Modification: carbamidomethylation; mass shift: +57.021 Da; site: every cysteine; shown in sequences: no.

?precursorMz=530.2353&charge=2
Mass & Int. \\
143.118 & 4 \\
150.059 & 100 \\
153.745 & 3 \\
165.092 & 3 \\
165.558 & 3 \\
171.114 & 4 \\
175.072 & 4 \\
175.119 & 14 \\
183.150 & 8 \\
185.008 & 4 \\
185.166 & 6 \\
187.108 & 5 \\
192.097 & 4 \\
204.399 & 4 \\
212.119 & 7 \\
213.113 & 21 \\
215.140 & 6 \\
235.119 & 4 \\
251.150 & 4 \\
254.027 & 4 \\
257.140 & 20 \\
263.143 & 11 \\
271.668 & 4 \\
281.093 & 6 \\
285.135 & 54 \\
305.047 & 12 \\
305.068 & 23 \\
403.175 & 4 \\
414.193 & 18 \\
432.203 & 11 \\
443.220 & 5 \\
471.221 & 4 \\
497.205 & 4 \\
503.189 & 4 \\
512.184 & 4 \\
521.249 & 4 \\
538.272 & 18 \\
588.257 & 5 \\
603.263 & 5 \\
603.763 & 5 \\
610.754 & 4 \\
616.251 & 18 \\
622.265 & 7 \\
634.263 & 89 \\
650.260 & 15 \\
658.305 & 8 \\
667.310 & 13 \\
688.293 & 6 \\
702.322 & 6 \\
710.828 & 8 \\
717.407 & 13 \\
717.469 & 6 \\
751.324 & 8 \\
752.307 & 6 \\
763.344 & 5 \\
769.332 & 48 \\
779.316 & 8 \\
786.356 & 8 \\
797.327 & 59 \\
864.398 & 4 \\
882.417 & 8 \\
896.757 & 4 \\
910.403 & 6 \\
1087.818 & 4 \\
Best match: HFFSDYLM (near certain, 98%)
PTMs: none
Elemental formula: C51H66N10O13S
Precursor error: +2.7 ppm
Explained intensity: 57%
Cleavages seen: 5 of 7
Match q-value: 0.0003
Protein match: Lymphocyte antigen 6H (Ly6h, Q9WUC3)
Position in protein: 82-89
Observed mass: 1058.456 Da
Termini: one end was not made by the enzyme
Residues whose order the peaks leave open: H1-F2, S4-D5
Matched peaks: y1+ = 150.06 | a2+ = 257.14 | y2+ = 263.14 | b2+ = 285.14 | b3-H2O+ = 414.19 | b3+ = 432.20 | internal FFSD = 497.21 | b5-H2O+ = 616.25 | b5+ = 634.26 | a6+ = 769.33 | b6-H2O+ = 779.32 | b6+ = 797.33 | a7+ = 882.42 | b7+ = 910.40

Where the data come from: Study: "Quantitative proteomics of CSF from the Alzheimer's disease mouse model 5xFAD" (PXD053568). The biological source of the sample is Mus musculus. Recorded for this sample: material: cerebrospinal fluid. Protein cleavage by trypsin. Acquisition details: instrument Q Exactive HF, fragmentation HCD.